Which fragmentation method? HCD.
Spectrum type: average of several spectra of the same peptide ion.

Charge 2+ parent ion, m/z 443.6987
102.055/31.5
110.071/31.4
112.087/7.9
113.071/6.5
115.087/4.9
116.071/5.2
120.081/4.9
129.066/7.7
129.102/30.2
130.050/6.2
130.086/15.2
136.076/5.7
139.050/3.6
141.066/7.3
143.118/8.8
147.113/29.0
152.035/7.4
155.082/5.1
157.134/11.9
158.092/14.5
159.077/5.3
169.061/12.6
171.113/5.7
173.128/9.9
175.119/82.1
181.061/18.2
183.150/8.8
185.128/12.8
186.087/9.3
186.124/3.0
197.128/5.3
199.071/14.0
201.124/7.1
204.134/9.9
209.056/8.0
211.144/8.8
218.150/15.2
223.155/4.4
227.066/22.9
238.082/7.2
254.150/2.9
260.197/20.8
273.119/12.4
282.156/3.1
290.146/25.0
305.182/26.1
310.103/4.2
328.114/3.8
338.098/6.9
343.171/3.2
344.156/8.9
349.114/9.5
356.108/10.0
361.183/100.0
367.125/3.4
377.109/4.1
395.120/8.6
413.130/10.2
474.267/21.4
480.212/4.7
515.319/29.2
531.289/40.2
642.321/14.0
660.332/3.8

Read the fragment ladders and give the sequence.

The uncharged mass of the precursor at m/z 443.6987 (2+) is 885.383 Da.

In the y series, reading runs from the C-terminus and begins at water plus a proton (19.018):
y1 175.119: +156.101 = R
y2 290.146: +115.027 = D
y3 361.183: +71.037 = A
y4 474.267: +113.084 = L/I
y5 531.289: +57.022 = G
y6 660.332: +129.043 = E
From the final y ion to the full peptide (MH+): 226.06 = unidentified residues

b series, read from the N-terminus, beginning at a proton (1.007):
b? 227.066: +226.059 = unidentified residues
b? 356.108: +129.042 = E
b? 413.130: +57.022 = G

Combined: [gap 226.059]EGLADR. These steps give only the mass of each gap. Each L may be isoleucine.

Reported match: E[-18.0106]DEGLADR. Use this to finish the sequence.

226.059 = E[-18.0106]D (calculated 226.059)
Whole peptide: calculated 885.383 Da, measured 885.383.

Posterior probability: 0.99
Ion assignments: 102.06 imm(E) | 112.09 imm(R-NH3) | 143.12 internal-GL-CO | 157.13 internal-LA-CO | 158.09 y(1)-NH3 | 171.11 internal-GL | 175.12 y(1) | 185.13 internal-LA | 199.07 a(2) | 209.06 b(2)-H2O | 227.07 b(2) | 273.12 y(2)-NH3 | 290.15 y(2) | 328.11 a(3) | 338.10 b(3)-H2O | 343.17 y(3)-H2O | 344.16 y(3)-NH3 | 356.11 b(3) | 361.18 y(3) | 395.12 b(4)-H2O | 413.13 b(4) | 474.27 y(4) | 531.29 y(5) | 642.32 y(6)-H2O | 660.33 y(6)